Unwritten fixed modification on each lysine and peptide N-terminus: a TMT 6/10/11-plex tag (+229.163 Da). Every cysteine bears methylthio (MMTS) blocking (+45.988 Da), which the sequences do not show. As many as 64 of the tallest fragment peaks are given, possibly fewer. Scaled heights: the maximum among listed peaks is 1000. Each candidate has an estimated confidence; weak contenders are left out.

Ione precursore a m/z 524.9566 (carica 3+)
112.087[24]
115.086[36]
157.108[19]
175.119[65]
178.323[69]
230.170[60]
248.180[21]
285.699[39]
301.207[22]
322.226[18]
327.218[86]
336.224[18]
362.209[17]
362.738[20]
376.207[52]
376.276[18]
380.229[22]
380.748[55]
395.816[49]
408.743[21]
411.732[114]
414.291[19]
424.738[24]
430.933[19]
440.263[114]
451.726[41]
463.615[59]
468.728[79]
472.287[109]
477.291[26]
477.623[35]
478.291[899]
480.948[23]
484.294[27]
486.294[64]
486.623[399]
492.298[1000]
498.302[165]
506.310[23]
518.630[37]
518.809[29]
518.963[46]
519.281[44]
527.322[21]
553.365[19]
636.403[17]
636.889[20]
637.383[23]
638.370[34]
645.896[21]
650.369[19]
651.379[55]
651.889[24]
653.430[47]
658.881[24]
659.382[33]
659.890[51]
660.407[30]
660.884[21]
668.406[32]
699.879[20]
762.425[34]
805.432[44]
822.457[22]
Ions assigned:
imm R-NH3 112.087
y1-H2O+ 157.108
y1+ 175.119
tag ion 230.170
b3++ 285.699
b1+ 301.207
b4-H3PO4++ 327.218
b4++ 376.207
y7++ 411.732
b2+ 414.291
y4+ 440.263
precursor-H3PO4+++ 492.298
precursor-NH3+++ 519.281
b3-NH3+ 553.365
b4-H3PO4+ 653.430
b10++ 699.879
y7-NH3+ 805.432
y7+ 822.457
Putative IDs:
1. ALRT[Phospho]PERPPAR | 99%
Mass error: -1.3 ppm
Matched intensity: 38%
Bond coverage: 6 of 10
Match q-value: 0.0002
Protein match: Tripartite motif-containing protein 72 (Trim72, Q1XH17)
Organism: Mus musculus
Measured neutral mass: 1571.848 Da
Order not shown by the fragments: P5-R7, P8-A10

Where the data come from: Species sampled: Mus musculus. Experimental condition: strain: C57BL/6J; material: quadriceps muscle; extract: TiO2 phosphopeptide enrichment (acetyl-lysine flow-through); sex: female; mixed groups: young, aged, aged + Corylin, pooled reference. Proteins were proteolysed with trypsin. These spectra were measured on Orbitrap Fusion Lumos.